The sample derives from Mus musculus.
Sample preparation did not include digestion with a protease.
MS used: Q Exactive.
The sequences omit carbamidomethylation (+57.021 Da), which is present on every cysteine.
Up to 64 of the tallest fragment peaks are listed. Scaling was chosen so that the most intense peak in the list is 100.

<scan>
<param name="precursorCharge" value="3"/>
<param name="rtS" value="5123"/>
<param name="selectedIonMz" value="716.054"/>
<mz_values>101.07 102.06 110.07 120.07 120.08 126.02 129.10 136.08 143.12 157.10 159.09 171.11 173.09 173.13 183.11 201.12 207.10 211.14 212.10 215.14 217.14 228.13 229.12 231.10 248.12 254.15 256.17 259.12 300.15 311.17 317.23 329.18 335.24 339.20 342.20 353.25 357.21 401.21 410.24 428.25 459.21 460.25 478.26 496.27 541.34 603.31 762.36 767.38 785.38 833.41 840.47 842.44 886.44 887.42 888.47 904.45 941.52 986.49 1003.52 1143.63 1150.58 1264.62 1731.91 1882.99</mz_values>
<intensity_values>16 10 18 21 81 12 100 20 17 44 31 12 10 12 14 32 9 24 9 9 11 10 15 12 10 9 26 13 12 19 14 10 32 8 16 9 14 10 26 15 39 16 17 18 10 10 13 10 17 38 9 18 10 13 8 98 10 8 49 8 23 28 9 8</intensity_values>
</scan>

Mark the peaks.
ion	m/z
imm Q	101.07
y1-H2O+	102.06
y1+	120.07
imm F	120.08
a2+	129.10
VA-CO internal	143.12
b2+	157.10
VA internal	171.11
TA internal	173.09
VT-CO internal	173.13
VT-H2O internal	183.11
VT internal	201.12
LN internal	228.13
ID internal	229.12
y2-NH3+	231.10
y2+	248.12
b3+	256.17
AID internal	300.15
b4-H2O+	339.20
IDL internal	342.20
b4+	357.21
TAID internal	401.21
b5-H2O+	410.24
b5+	428.25
b6+	541.34
y6+	762.36
y7+	833.41
y8-H2O+	886.44
y8-NH3+	887.42
y8+	904.45
b18-NH3++	941.52
y9-NH3+	986.49
y9+	1003.52
b11+	1143.63
y10+	1150.58
y11+	1264.62

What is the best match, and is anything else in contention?
GVVTAIDLLNFVAAREQTQT
Est. probability: 0.99
Alternatives: none close

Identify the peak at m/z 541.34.
m/z: 541.34 | Ion: b6+ | Description: the first 6 residues (GVVTAI), charge 1+

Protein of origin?
Cystathionine beta-synthase (Cbs, Q91WT9), residues 542 to 561.

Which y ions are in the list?
y1, y2, y6, y7, y8, y9, y10 and y11.

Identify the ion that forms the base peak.
m/z 129.10 represents a2+, namely the first 2 residues (GV), charge 1+, minus CO.